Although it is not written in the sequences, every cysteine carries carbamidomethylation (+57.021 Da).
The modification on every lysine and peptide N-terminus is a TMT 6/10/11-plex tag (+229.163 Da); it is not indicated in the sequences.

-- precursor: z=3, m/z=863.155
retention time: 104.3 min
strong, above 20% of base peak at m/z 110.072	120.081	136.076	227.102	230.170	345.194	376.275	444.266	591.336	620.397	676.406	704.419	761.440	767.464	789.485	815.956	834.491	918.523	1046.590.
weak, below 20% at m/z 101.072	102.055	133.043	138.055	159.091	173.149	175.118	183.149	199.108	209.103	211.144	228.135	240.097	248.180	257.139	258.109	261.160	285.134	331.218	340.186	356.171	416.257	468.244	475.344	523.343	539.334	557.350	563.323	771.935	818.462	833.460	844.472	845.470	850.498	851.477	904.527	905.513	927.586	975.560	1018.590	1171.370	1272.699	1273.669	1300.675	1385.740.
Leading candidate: WFLLEQPEIQVAHFPFK (firm)
PTMs: only the fixed ones | Molecular formula: C122[13C]8H189N25[15N]2O28 | Bond coverage: 14 of 16 | Neutral mass: 2586.443 Da
Assigned peaks: y1 = 376.275; y2 = 523.343; y3 = 620.397; y4 = 767.464; y5 = 904.527; y6 = 975.560; b1 = 416.257; b2 = 563.323; b3 = 676.406; b4 = 789.485; b5 = 918.523; b6 = 1046.590; b8 = 1272.699; b9 = 1385.740; a6 = 1018.590; int PE-CO = 199.108; int AH = 209.103; int PE = 227.102; int QV = 228.135; int EQ-H2O = 240.097; int HF-CO = 257.139; int EQ = 258.109; int FL = 261.160; int HF = 285.134; int PEI = 340.186; int AHF = 356.171; int LEQP = 468.244; imm. Q = 101.072; imm. E = 102.055; imm. H = 110.072; imm. F = 120.081; imm. W = 159.091; whole tag = 230.170

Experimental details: Organism of origin: Canis lupus familiaris. Sample details: material: cerebrospinal fluid; multiplexed groups: intervertebral disc herniation and healthy control, with pooled internal standard. Protease for the digest: trypsin. Instrument | Q Exactive Plus.